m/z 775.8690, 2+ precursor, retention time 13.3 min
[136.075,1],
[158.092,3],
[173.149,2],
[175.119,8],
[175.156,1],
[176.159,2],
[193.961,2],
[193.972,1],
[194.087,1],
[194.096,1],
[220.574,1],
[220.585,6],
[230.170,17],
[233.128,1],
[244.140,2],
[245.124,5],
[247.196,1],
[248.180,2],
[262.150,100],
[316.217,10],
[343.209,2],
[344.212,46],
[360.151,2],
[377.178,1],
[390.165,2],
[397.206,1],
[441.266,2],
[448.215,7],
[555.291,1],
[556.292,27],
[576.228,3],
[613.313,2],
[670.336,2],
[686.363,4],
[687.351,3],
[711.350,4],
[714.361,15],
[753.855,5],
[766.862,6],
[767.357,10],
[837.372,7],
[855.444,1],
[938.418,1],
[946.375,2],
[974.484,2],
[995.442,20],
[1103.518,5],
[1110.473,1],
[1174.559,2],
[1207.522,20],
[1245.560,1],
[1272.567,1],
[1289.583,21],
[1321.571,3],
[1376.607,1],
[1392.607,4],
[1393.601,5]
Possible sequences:
- (+229.16)-NPDGTPYEADSR (99%)
Mods: a TMT 6/10/11-plex tag on the N-terminus | Calculated monoisotopic mass: 1549.7212 Da | Intensity explained: 86% | Bonds covered: 10 of 11 | Protein match: Glutamine synthetase (DQK91_03950, A0A6P1ZJN8) | Protein positions: 104-115 | Species: Oceanidesulfovibrio marinus | Order not fixed by the main ion series: P6-Y7
Explained peaks: {"175.119": "y1+", "262.150": "y2+", "377.178": "y3+", "448.215": "y4+", "837.372": "y7+", "938.418": "y8+", "995.442": "y9+", "1110.473": "y10+", "1207.522": "y11+", "344.212": "b1+", "441.266": "b2+", "556.292": "b3+", "613.313": "b4+", "714.361": "b5+", "974.484": "b7+", "1103.518": "b8+", "1174.559": "b9+", "1289.583": "b10+", "1376.607": "b11+", "158.092": "y1-NH3+", "244.140": "y2-H2O+", "245.124": "y2-NH3+", "360.151": "y3-NH3+", "1272.567": "b10-NH3+", "316.217": "a1+", "686.363": "a5+", "766.862": "precursor-H2O++", "767.357": "precursor-NH3++", "390.165": "internal-PYE", "576.228": "internal-PYEAD", "136.075": "immonium Y", "230.170": "tag ion"}

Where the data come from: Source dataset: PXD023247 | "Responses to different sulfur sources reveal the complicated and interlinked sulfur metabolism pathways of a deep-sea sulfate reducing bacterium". This sample is of Oceanidesulfovibrio marinus origin. Recorded for this sample: run type: fraction series; strain: CS1; material: cells. Peptides were produced with trypsin as the protease. These are HCD spectra acquired on Q Exactive Plus.